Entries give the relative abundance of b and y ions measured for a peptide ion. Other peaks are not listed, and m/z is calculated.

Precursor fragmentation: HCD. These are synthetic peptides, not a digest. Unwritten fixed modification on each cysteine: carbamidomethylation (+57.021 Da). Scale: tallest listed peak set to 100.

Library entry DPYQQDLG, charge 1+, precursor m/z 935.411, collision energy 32
- (189.123;7) (y2)
- (213.087;66) (b2)
- (376.150;84) (b3)
- (432.209;9) (y4)
- (504.209;100) (b4)
- (560.267;10) (y5)
- (632.267;56) (b5)
- (747.294;53) (b6)
- (860.378;23) (b7)

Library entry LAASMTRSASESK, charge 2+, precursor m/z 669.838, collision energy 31
- (147.113;33) (y1)
- (185.128;58) (b2)
- (234.145;100) (y2)
- (256.166;17) (b3)
- (450.219;17) (y4)
- (542.259;17) (y10^2+)
- (577.777;67) (y11^2+)
- (613.296;58) (y12^2+)
- (865.437;17) (y8)
- (889.456;17) (b9)
- (976.488;17) (b10)
- (996.478;17) (y9)
- (1083.510;33) (y10)
- (1105.531;83) (b11)
- (1154.547;42) (y11)
- (1192.563;25) (b12)
- (1225.584;17) (y12)

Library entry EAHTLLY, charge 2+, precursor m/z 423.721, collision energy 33
- (182.081;100) (y1)
- (295.165;7) (y2)
- (338.146;24) (b3)
- (439.194;43) (b4)
- (552.278;31) (b5)
- (665.362;8) (b6)

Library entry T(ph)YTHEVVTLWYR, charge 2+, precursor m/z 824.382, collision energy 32
- (175.119;17) (y1)
- (338.182;7) (y2)
- (524.262;15) (y3)
- (601.819;96) (y9^2+)
- (637.346;9) (y4)
- (652.343;16) (y10^2+)
- (733.875;6) (y11^2+)
- (738.393;42) (y5)
- (837.462;64) (y6)
- (936.530;100) (y7)
- (1065.573;90) (y8)
- (1202.632;57) (y9)
- (1303.679;8) (y10)

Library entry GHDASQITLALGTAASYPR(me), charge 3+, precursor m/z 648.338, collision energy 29
- (189.135;4) (y1)
- (195.088;4) (b2)
- (286.187;12) (y2)
- (298.625;2) (b6^2+)
- (355.167;2) (b7^2+)
- (405.691;23) (b8^2+)
- (449.251;14) (y3)
- (462.233;18) (b9^2+)
- (497.751;32) (b10^2+)
- (536.283;29) (y4)
- (554.293;7) (b11^2+)
- (582.804;3) (b12^2+)
- (596.242;11) (b6)
- (607.320;58) (y5)
- (678.357;30) (y6)
- (709.326;15) (b7)
- (779.405;31) (y7)
- (810.374;22) (b8)
- (836.426;100) (y8)
- (923.458;20) (b9)
- (949.510;27) (y9)
- (994.495;52) (b10)
- (1020.547;18) (y10)
- (1107.579;2) (b11)

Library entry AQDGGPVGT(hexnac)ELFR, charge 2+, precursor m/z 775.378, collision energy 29
- (175.119;17) (y1)
- (200.103;100) (b2)
- (315.130;33) (b3)
- (322.187;17) (y2)
- (372.151;8) (b4)
- (429.173;21) (b5)
- (435.271;12) (y3)
- (564.314;15) (y4)
- (625.294;19) (b7)
- (868.441;6) (y5)
- (925.463;47) (y6)
- (1121.584;49) (y8)
- (1178.605;17) (y9)
- (1235.627;29) (y10)
- (1350.654;54) (y11)

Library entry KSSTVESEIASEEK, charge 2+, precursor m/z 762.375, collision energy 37
- (147.113;52) (y1)
- (216.134;24) (b2)
- (276.155;66) (y2)
- (303.166;12) (b3)
- (404.214;4) (b4)
- (405.198;22) (y3)
- (424.703;2) (b8^2+)
- (492.230;100) (y4)
- (503.282;14) (b5)
- (516.764;2) (b10^2+)
- (563.267;96) (y5)
- (611.296;2) (y11^2+)
- (632.325;16) (b6)
- (676.351;48) (y6)
- (719.357;8) (b7)
- (805.394;16) (y7)
- (848.400;46) (b8)
- (892.426;58) (y8)
- (961.484;24) (b9)
- (1021.468;68) (y9)
- (1032.521;14) (b10)
- (1119.553;4) (b11)
- (1120.537;32) (y10)
- (1221.584;22) (y11)
- (1248.595;8) (b12)
- (1308.617;26) (y12)
- (1377.638;12) (b13)
- (1395.649;42) (y13)